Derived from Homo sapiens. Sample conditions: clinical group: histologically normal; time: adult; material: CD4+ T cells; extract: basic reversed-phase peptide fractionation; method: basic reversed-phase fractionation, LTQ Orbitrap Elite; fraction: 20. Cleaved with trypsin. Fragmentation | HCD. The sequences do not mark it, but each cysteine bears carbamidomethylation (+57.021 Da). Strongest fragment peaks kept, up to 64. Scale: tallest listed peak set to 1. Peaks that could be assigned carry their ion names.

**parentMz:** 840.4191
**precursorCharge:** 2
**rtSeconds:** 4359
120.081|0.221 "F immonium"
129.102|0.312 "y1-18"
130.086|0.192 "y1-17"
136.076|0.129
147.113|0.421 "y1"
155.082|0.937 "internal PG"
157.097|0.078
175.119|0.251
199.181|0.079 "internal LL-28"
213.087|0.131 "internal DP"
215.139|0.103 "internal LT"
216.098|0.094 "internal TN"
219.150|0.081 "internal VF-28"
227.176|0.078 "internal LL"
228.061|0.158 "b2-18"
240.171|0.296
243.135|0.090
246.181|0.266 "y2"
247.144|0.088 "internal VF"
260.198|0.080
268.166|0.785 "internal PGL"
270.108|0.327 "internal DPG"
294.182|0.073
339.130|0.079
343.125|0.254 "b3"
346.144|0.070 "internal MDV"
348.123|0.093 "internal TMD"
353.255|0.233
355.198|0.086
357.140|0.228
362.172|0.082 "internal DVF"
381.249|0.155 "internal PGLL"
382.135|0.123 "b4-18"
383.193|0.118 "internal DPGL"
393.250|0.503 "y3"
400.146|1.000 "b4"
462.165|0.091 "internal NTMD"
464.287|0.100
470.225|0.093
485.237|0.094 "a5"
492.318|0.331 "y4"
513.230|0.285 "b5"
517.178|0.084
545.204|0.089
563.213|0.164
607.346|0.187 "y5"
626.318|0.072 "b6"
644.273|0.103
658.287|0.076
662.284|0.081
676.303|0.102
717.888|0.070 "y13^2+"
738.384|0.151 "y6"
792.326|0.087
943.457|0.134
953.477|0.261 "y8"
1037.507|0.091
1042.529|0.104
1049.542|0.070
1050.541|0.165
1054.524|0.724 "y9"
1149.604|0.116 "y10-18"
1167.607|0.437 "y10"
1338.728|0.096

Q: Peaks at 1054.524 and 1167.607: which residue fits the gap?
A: Gap: 113.083 | Match: leucine or isoleucine (L/I) | Residue mass: 113.084

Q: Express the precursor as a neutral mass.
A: With 1.00728 as the proton mass, (m/z − 1.00728) × 2 = 1678.824 Da.

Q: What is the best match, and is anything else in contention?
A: [+43.0058]-SDPGLLTNTMDVFVK
Confidence: 0.99